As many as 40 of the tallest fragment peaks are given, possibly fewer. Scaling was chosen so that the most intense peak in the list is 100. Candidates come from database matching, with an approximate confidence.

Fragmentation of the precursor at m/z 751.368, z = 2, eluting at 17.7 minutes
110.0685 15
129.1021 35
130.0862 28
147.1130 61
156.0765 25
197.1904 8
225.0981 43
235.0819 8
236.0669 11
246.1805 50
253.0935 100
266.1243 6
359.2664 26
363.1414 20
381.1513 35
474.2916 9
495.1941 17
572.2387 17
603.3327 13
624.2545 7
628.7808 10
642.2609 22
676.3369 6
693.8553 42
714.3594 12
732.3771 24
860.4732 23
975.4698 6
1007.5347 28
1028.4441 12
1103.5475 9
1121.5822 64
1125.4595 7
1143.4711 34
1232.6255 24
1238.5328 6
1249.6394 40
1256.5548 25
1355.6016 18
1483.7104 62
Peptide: DHQNFKEEDIVK [99%]
PTMs: none
Molecular formula: C65H100N18O23
Monoisotopic mass: 1500.7209 Da
Explained intensity: 84%
Bond coverage: 11 of 11
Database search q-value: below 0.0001
Protein match: Uncharacterized protein (SMACR_07978, A0A8S8ZTL5)
Protein's organism: Sordaria macrospora
Precursor neutral mass: 1500.721 Da
Residues the ladder does not order: none
Peak annotations: 147.1130: y1 +K; 246.1805: y2 +V; 359.2664: y3 +I; 474.2916: y4 +D; 603.3327: y5 +E; 732.3771: y6 +E; 860.4732: y7 +K; 1007.5347: y8 +F; 1121.5822: y9 +N; 1249.6394: y10 +Q; 693.8553: y11++ +H; 253.0935: b2 +DH; 381.1513: b3 +Q; 495.1941: b4 +N; 642.2609: b5 +F; 1028.4441: b8 +KEE; 1143.4711: b9 +D; 572.2387: b9++; 1256.5548: b10 +I; 628.7808: b10++; 129.1021: y1-H2O; 130.0862: y1-NH3; 714.3594: y6-H2O; 1232.6255: y10-NH3; 235.0819: b2-H2O; 363.1414: b3-H2O; 624.2545: b5-H2O; 1125.4595: b9-H2O; 1238.5328: b10-H2O; 225.0981: a2; 266.1243: int(HQ)

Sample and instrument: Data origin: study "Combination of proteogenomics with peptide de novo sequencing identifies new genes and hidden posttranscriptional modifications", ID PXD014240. The biological source of the sample is Sordaria macrospora. The peptides come from proteins digested with trypsin.